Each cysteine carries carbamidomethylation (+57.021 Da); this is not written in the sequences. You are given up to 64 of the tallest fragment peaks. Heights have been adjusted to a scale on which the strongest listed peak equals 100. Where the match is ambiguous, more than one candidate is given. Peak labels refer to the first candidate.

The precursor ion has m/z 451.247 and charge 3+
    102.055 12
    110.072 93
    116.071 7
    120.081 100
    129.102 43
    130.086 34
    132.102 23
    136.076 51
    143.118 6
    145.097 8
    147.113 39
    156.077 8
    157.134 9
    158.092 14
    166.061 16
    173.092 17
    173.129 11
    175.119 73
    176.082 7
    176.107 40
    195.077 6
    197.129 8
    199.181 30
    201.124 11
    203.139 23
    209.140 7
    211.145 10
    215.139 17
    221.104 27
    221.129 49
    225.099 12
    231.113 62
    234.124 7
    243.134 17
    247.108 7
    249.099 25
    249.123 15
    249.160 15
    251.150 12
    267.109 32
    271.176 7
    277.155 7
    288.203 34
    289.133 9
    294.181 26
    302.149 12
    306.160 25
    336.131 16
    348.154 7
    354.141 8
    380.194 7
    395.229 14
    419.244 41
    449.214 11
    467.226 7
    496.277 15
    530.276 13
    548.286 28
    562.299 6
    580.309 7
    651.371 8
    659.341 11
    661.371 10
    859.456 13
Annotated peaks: 102.055 (imm. E); 110.072 (imm. H); 120.081 (imm. F); 129.102 (y1-H2O); 130.086 (y1-NH3); 136.076 (imm. Y); 147.113 (y1); 199.181 (a2); 277.155 (y2-NH3); 294.181 (y2); 336.131 (int. EHS-H2O); 354.141 (int. EHS); 380.194 (int. IEH); 395.229 (y3); 467.226 (int. IEHS); 496.277 (y4); 562.299 (b5-H2O); 580.309 (b5); 659.341 (y5); 859.456 (y7)
Best candidate: LIEHSIYTTFK, confident
Modifications: none
Theoretical neutral mass: 1350.7184 Da
Matched intensity: 40%
Bonds covered: 7 of 10
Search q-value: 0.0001
Precursor neutral mass: 1350.719 Da

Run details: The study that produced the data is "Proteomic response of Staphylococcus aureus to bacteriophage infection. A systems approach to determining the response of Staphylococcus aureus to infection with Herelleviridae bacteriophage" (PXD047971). The sample under study is from Staphylococcus aureus. Digestion protease: trypsin. MS used: Q Exactive HF.